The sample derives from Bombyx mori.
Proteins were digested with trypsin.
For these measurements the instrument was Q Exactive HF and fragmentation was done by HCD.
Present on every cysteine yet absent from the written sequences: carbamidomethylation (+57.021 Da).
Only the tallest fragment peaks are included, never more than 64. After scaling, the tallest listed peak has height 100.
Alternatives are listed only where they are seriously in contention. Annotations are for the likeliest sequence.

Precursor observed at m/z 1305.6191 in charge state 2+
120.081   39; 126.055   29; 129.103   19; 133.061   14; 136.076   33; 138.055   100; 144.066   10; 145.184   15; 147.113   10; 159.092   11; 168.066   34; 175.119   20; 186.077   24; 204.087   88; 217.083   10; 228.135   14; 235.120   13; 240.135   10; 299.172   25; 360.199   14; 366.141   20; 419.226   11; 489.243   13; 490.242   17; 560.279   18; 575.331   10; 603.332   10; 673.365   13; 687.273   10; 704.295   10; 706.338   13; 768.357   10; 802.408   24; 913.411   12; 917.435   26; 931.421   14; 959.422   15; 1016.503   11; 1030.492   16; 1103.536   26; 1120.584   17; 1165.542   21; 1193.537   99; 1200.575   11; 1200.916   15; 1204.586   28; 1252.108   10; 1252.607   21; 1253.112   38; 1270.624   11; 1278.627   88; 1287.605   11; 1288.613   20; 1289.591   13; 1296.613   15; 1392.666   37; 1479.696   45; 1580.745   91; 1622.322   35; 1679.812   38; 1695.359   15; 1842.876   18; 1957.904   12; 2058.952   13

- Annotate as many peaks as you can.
  y1 +R	175.12
y3 +NA	360.20
y4 +E	489.24
y5 +A	560.28
y6 +L	673.37
y7 +E	802.41
y8 +D	917.44
y9 +V	1016.50
y10 +S	1103.54
y11 +T	1204.59
y13 +ST	1392.67
y14 +S	1479.70
y15 +T	1580.75
y16 +V	1679.81
y17 +Y	1842.88
y18 +D	1957.90
y19 +T	2058.95
b7	768.36
b8 +Y	931.42
b9 +V	1030.49
y12-NH3	1288.61
b3-H2O	240.14
b8-H2O	913.41
b12-H2O	1287.61
a2	129.10
precursor-H2O++	1296.61
internal TD	217.08
imm. F	120.08
imm. Y	136.08

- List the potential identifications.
  VGTFFTDYVTSSTTSVDELAENAR - 0.99